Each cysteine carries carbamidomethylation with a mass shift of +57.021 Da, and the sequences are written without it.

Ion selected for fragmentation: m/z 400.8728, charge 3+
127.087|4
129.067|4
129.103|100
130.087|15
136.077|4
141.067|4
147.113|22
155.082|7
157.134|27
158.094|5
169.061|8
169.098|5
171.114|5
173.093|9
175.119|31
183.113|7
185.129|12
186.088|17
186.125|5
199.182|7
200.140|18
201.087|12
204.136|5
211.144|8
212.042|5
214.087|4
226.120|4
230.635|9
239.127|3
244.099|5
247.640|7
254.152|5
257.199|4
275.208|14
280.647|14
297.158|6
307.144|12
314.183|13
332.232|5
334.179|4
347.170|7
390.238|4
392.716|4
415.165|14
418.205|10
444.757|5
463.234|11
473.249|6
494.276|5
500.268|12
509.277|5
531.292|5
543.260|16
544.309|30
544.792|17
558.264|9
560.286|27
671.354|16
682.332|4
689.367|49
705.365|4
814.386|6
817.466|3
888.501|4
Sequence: KANPTEPGVCK
Reliability: 0.99
Calculated mass: 1199.5969 Da | Mass error: -0.2 ppm | Stretches of unproven order: K1-A2, P4-E6, G8-V9
Matched peaks: {"y1-18": 129.103, "y5": 560.286, "y1": 147.113, "b2": 200.140, "y5-17": 543.260, "y1-17": 130.087, "y5(2+)": 280.647, "b3": 314.183, "y2": 307.144, "y4": 463.234, "b5-18(2+)": 247.640, "b2-17": 183.113, "b3-17": 297.158, "b5-18": 494.276, "int. PGV": 254.152}

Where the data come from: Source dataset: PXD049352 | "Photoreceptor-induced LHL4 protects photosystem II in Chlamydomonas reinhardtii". Origin (species): Chlamydomonas reinhardtii. Proteins were proteolysed with trypsin. Analysis was carried out on Orbitrap Exploris 480.